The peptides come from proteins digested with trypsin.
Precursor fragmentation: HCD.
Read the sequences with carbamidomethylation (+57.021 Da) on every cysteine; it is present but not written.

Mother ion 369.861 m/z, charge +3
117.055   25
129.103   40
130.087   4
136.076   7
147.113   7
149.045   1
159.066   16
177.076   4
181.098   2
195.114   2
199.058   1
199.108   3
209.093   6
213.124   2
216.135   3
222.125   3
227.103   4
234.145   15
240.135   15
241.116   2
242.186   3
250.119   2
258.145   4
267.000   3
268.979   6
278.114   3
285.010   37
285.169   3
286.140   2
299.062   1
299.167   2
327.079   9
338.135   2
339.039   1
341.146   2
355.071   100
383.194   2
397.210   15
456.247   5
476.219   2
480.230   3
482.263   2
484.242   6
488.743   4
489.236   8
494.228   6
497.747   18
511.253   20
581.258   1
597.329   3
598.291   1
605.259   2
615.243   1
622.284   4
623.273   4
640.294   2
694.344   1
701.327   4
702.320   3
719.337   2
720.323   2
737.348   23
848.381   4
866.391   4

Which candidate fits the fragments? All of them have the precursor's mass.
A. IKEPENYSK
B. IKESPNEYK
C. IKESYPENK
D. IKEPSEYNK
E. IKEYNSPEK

Answer: A
Matches among the b and y ions: 12 for A, 5 for B, 5 for C, 6 for D and 5 for E.

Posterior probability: 99%
Peak labels:
129.10,y1-H2O
737.35,y6
511.25,y4
497.75,y8^2+
234.15,y2
397.21,y3
489.24,y8-NH3^2+
136.08,Imm-Y
147.11,y1
494.23,y4-NH3
484.24,internal KEPE
866.39,y7
622.28,y5-H2O
130.09,y1-NH3
623.27,y5-NH3
848.38,y7-H2O
488.74,y8-H2O^2+
216.14,y2-H2O
242.19,b2
199.11,y3^2+
597.33,b5
720.32,y6-NH3
341.15,internal PEN
640.29,y5
299.17,b5^2+
719.34,y6-H2O
694.34,b6-NH3